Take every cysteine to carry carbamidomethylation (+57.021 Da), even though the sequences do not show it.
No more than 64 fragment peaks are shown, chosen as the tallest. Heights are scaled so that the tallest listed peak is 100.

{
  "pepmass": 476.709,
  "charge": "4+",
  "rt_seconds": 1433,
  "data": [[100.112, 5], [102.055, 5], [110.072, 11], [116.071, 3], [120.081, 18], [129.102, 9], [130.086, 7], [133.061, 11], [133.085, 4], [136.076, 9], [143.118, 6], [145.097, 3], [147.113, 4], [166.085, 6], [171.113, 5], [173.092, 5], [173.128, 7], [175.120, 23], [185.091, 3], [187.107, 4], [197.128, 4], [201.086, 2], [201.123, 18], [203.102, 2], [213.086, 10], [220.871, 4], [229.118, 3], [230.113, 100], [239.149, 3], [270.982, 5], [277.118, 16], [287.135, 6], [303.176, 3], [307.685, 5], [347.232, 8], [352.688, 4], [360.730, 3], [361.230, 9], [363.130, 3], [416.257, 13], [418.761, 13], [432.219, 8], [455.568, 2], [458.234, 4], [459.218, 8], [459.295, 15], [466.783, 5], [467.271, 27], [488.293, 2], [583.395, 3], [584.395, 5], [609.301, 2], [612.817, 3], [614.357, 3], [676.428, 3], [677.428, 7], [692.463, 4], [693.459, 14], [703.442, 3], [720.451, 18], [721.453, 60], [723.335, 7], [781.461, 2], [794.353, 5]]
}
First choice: no peptide assigned
Observed mass: 1902.807 Da

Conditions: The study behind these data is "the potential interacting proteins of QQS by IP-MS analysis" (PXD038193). The biological source of the sample is Arabidopsis thaliana. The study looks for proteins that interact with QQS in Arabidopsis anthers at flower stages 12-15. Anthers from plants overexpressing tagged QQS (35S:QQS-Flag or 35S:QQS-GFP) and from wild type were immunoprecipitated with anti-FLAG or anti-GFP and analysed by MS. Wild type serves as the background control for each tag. Conditions of this sample: material: anthers; time: flower stage 12-15; genotype: wild type; extract: anti-GFP immunoprecipitation. enzyme=trypsin. Acquired on LTQ with HCD.